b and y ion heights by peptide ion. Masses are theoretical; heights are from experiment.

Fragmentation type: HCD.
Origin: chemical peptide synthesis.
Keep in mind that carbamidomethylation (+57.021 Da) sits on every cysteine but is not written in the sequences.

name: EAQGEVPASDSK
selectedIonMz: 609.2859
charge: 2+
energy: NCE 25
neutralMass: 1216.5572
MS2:
201.09 (30) [b2]
234.14 (40) [y2]
329.15 (80) [b3]
349.17 (20) [y3]
386.17 (20) [b4]
436.20 (40) [y4]
507.24 (20) [y5]
509.25 (220) [y10++]
515.21 (60) [b5]
544.76 (30) [y11++]
604.29 (999) [y6]
614.28 (80) [b6]
703.36 (280) [y7]
832.40 (70) [y8]
889.43 (420) [y9]
1017.48 (40) [y10]

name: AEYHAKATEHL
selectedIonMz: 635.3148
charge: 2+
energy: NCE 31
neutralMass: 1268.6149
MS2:
132.10 (50) [y1]
201.09 (210) [b2]
269.16 (519) [y2]
398.20 (60) [y3]
453.74 (579) [y8++]
499.25 (120) [y4]
501.21 (230) [b4]
535.27 (689) [y9++]
569.77 (999) [b10++]
572.25 (300) [b5]
599.80 (120) [y10++]
698.38 (270) [y6]
700.34 (50) [b6]
769.42 (539) [y7]
906.48 (190) [y8]
1001.47 (210) [b9]
1069.54 (110) [y9]

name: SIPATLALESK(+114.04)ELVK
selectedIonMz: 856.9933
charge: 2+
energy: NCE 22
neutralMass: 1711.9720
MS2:
147.11 (30) [y1]
201.12 (20) [b2]
246.18 (20) [y2]
359.27 (10) [y3]
470.26 (10) [b5]
488.31 (20) [y4]
583.34 (10) [b6]
654.38 (20) [b7]
672.89 (10) [y11++]
730.45 (20) [y5]
756.94 (999) [y13++]
817.48 (50) [y6]
896.51 (10) [b9]
946.52 (60) [y7]
1059.60 (70) [y8]
1130.64 (80) [y9]
1243.73 (30) [y10]
1344.77 (20) [y11]
1467.81 (10) [b13]
1512.86 (30) [y13]
1566.87 (20) [b14]